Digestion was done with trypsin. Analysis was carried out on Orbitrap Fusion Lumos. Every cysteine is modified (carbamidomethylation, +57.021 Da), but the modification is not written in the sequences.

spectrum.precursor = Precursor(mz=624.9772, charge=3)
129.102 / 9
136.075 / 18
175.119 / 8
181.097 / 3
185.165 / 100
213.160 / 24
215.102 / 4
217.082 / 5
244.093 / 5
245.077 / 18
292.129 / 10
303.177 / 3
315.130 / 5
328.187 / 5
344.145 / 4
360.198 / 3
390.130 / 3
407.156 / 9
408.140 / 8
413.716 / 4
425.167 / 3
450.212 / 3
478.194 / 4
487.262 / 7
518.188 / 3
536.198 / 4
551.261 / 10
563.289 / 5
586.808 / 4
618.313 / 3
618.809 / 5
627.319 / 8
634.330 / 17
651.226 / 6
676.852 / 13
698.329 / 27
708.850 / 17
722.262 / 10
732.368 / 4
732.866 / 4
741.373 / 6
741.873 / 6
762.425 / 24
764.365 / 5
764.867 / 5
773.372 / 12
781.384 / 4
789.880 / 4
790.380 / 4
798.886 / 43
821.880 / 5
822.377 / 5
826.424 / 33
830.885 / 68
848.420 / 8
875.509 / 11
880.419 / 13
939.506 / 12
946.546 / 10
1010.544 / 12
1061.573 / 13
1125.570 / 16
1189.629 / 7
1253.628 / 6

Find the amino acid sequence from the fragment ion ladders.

The neutral mass is 1871.910 Da for the 3+ precursor at m/z 624.9772.

The y-ion series, read from the C-terminus, with a start of 19.018 (water plus a proton):
y1 175.119: +156.101 = R
y2 303.177: +128.058 = Q
y3 450.212: +147.035 = M(+15.99)
y4 551.261: +101.049 = T
y5 698.329: +147.068 = F
y6 826.424: +128.095 = K
y7 939.506: +113.082 = L/I
y8 1010.544: +71.038 = A
y9 1125.570: +115.026 = D
y10 1253.628: +128.058 = Q
Mass difference, last y ion to MH+: 619.29 = a gap that this step does not resolve

b ions: N-terminus first, starting mass one proton (1.007):
b2 213.160: +212.153 = a gap that may be L/I + V (this step gives no order)
b3 328.187: +115.027 = D

Joining the ladders at b 328.187 and y 1253.628: 292.11 = a gap that may be E + Y (this step gives no order)

Together the steps give <212.153>D<292.11>QDALKFTM[Oxidation]QR, with each open stretch written as its mass. I and L are not distinguished.

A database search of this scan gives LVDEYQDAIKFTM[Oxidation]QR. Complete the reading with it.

LV accounts for the 212.153 gap (calc. 212.152).
EY accounts for the 292.11 gap (calc. 292.106).
The whole peptide comes to 1871.909 Da, against 1871.910 measured.

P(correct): 99%
Matched peaks: 185.165 -> a2+ | 830.885 -> y13++ | 798.886 -> y13-CH4SO++ | 826.424 -> y6+ | 698.329 -> y5+ | 213.160 -> b2+ | 762.425 -> y6-CH4SO+ | 245.077 -> DE internal | 136.075 -> imm(Y) | 708.850 -> y11++ | 634.330 -> y5-CH4SO+ | 1125.570 -> y9+ | 1061.573 -> y9-CH4SO+ | 880.419 -> y14++ | 676.852 -> y11-CH4SO++ | 773.372 -> y12++ | 1010.544 -> y8+ | 939.506 -> y7+ | 875.509 -> y7-CH4SO+ | 551.261 -> y4+ | 946.546 -> y8-CH4SO+ | 292.129 -> YQ internal | 407.156 -> YQD internal | 408.140 -> DEY internal | 848.420 -> y14-CH4SO++ | 175.119 -> y1+ | 627.319 -> y10++ | 1189.629 -> y10-CH4SO+ | 487.262 -> y4-CH4SO+ | 1253.628 -> y10+ | 741.873 -> y12-CH4SO++ M+1 | 741.373 -> y12-CH4SO++ | 217.082 -> DE-CO internal | 822.377 -> y13-NH3++ | 563.289 -> y9++ | 328.187 -> b3+ | 764.867 -> y12-H2O++ M+1 | 764.365 -> y12-H2O++ | 315.130 -> QDA internal | 618.809 -> y10-NH3++ | 244.093 -> QD internal | 821.880 -> y13-H2O++ | 478.194 -> YQDA internal | 344.145 -> VDE internal | 413.716 -> y6++ | 215.102 -> VD internal | 536.198 -> DEYQ internal | 390.130 -> DEY-H2O internal | 618.313 -> y10-H2O++ | 303.177 -> y2+ | 450.212 -> y3+